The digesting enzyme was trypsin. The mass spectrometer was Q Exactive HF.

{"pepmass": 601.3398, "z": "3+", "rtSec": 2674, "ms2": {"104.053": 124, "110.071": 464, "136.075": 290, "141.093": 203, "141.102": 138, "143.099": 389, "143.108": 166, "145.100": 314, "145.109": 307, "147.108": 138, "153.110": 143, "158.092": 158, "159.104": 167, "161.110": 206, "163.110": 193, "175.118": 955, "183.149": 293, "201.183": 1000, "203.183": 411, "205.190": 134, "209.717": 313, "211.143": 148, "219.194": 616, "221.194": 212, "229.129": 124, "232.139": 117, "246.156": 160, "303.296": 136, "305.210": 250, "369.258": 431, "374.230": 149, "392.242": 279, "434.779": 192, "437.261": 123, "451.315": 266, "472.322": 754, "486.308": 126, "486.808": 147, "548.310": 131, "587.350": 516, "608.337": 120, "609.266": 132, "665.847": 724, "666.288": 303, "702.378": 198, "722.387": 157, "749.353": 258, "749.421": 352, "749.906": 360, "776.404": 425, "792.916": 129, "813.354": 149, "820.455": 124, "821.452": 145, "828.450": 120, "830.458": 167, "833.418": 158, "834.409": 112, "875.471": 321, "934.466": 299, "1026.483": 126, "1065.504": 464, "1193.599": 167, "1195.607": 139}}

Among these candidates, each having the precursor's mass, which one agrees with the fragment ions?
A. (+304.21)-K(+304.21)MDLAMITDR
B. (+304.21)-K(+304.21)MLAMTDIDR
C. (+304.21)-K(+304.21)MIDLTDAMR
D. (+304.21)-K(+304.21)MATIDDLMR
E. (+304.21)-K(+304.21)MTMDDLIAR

(+304.21)-K(+304.21)MTMDDLIAR, option E. Matched b and y fragment ions: 5 for A, 5 for B, 5 for C, 5 for D and 13 for E.

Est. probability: 99%
Labelled peaks: {"104.053": "M immonium", "158.092": "y1-NH3", "175.118": "y1", "229.129": "y2-NH3", "246.156": "y2", "305.210": "intact tag", "369.258": "b1(2+)", "434.779": "b2(2+)", "472.322": "y4", "587.350": "y5", "608.337": "b5(2+)", "665.847": "b6(2+)", "702.378": "y6", "722.387": "b7(2+)", "833.418": "y7", "934.466": "y8", "1065.504": "y9"}